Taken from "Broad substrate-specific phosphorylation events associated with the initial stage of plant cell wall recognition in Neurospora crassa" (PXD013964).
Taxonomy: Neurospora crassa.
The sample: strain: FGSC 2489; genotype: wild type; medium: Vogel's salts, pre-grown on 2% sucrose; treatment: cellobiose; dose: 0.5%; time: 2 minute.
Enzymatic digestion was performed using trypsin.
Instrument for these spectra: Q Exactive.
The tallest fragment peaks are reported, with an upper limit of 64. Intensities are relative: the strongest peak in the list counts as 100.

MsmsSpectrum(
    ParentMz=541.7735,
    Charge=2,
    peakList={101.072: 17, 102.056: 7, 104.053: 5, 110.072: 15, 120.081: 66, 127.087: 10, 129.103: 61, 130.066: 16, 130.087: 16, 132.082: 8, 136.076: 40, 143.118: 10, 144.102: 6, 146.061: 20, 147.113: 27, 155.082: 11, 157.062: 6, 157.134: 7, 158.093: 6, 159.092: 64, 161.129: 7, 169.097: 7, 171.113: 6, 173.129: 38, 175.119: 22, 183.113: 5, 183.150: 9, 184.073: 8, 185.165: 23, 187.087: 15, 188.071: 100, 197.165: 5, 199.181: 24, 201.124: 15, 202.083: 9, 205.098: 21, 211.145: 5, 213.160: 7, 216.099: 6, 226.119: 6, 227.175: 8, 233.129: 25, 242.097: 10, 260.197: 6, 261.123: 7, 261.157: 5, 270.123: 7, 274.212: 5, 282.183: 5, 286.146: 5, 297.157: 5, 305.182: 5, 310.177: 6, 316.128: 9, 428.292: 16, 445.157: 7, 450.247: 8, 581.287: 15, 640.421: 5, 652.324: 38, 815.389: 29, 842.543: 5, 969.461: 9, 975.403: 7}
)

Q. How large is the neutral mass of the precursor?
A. 1081.532 Da, found by subtracting 1.00728 from the m/z and multiplying the difference by 2.

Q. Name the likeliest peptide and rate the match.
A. LGPYAMFQR
Match probability: 99%
Next best: -

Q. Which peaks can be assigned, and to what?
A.
- 175.119: y1 +R
- 450.247: y3 +FQ
- 581.287: y4 +M
- 652.324: y5 +A
- 815.389: y6 +Y
- 969.461: y8 +GP
- 171.113: b2 +LG
- 158.093: y1-NH3
- 143.118: a2
- 101.072: immonium Q
- 104.053: immonium M
- 120.081: immonium F
- 136.076: immonium Y

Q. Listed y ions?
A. y1, y3, y4, y5, y6 and y8.

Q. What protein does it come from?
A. Glutamine-dependent NAD(+) synthetase (NCU04648, V5INQ7), residues 618 to 626.

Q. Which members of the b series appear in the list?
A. b2.

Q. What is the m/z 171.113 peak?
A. m/z 171.113 is labelled b2, which refers to the first 2 residues (LG), charge 1+.